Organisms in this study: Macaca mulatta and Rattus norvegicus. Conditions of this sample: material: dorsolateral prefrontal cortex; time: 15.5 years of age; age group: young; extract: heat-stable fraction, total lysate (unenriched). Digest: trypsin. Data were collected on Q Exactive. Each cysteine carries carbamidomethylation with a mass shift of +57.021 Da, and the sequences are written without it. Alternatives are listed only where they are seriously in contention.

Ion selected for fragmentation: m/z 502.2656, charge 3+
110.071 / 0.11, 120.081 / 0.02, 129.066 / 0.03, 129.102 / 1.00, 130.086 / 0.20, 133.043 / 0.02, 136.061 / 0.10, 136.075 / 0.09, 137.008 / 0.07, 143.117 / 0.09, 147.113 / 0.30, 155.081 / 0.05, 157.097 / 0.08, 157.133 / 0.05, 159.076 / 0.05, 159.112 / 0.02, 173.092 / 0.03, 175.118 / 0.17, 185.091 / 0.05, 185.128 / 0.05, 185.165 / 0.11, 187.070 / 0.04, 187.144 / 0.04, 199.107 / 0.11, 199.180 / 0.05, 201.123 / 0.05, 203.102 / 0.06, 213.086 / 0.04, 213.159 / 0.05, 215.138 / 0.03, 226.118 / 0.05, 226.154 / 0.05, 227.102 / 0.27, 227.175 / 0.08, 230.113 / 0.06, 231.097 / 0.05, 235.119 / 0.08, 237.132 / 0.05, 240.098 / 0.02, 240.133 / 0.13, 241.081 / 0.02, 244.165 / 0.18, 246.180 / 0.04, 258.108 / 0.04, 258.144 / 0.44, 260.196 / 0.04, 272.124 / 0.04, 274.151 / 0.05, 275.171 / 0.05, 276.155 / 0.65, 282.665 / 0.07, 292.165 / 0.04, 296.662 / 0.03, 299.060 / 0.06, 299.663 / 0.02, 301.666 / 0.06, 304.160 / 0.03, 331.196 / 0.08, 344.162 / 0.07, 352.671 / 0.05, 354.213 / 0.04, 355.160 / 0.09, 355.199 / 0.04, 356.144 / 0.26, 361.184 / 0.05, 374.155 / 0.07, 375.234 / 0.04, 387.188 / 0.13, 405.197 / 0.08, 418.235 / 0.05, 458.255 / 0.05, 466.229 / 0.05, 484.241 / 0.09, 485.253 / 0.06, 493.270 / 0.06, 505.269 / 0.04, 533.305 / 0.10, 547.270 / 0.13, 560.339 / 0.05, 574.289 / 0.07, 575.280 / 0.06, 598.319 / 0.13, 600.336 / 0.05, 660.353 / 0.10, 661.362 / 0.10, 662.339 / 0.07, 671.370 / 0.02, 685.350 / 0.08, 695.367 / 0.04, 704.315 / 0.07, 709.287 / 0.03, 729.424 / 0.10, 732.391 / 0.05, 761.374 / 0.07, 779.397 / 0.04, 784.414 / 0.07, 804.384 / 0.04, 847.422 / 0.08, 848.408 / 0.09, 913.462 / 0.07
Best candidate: KTQPHEVSPEQPK
P(correct): 98%
Modified residues: none
Formula: C65H105N19O22
Calculated mass: 1503.7682 Da
Intensity explained: 29%
Backbone bonds with an ion: 7 of 12
Order taken from the database: K1-Q3, P4-H5, P9-Q11
Matched peaks: 110.071 immonium H; 129.102 y1-H2O+; 130.086 y1-NH3+; 147.113 y1+; 226.154 y2-H2O+; 244.165 y2+; 296.662 b5++; 299.663 y5++; 352.671 b6-NH3++; 354.213 y3-H2O+; 355.199 y3-NH3+; 361.184 b6++; 484.241 y4-NH3+; 574.289 y10++; 598.319 y5+; 685.350 y6+; 784.414 y7+; 913.462 y8+
Probable co-eluting peptide: GVDAQGTLSR, charge 2, m/z 502.26; its peaks: 157.097 b2+; 175.118 y1+; 272.124 b3+; 375.234 y3+; 533.305 y5+; 661.362 y6+; 847.422 y8+